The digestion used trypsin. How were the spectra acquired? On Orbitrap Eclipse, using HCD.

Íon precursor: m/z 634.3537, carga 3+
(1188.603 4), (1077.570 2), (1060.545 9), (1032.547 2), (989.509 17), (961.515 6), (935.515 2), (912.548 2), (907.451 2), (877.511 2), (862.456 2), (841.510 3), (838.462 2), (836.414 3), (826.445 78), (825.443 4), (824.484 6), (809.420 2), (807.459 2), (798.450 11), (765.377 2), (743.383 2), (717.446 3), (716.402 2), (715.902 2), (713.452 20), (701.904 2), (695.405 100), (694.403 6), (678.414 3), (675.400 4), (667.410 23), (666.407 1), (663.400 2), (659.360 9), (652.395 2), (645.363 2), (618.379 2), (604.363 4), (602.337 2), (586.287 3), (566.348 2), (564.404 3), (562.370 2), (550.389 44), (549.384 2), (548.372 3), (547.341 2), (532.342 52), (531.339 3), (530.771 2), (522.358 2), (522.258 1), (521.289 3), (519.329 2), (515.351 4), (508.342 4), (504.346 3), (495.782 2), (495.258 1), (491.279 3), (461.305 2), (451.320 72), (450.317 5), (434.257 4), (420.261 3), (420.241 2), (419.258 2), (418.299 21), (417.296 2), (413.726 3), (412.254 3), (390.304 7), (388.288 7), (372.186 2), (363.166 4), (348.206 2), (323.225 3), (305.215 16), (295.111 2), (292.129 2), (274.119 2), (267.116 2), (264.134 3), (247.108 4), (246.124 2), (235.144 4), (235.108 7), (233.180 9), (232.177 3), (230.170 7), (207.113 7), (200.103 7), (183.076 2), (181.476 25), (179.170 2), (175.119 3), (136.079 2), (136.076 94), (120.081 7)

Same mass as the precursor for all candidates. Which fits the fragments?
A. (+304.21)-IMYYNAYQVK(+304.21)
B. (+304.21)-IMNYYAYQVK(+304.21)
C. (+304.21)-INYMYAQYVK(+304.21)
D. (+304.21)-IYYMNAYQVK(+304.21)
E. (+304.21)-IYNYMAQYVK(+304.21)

Option: C; peptide: (+304.21)-INYMYAQYVK(+304.21). Matches among the b and y ions: 7 for A, 8 for B, 12 for C, 7 for D and 10 for E.

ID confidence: 0.99
Annotated peaks:
- 136.076: imm. Y
- 200.103: int AQ
- 207.113: int YA-CO
- 235.108: int YA
- 264.134: int QY-CO
- 267.116: int YM-CO
- 292.129: int QY
- 295.111: int YM
- 305.215: tag ion
- 363.166: int YAQ
- 390.304: a1
- 418.299: b1
- 451.320: y1
- 495.258: y9³⁺
- 504.346: a2
- 532.342: b2
- 550.389: y2
- 667.410: a3
- 695.405: b3
- 713.452: y3
- 798.450: a4
- 809.420: b4-NH3
- 824.484: y4-NH3
- 826.445: b4
- 841.510: y4
- 912.548: y5
- 961.515: a5
- 989.509: b5
- 1032.547: a6
- 1060.545: b6
- 1188.603: b7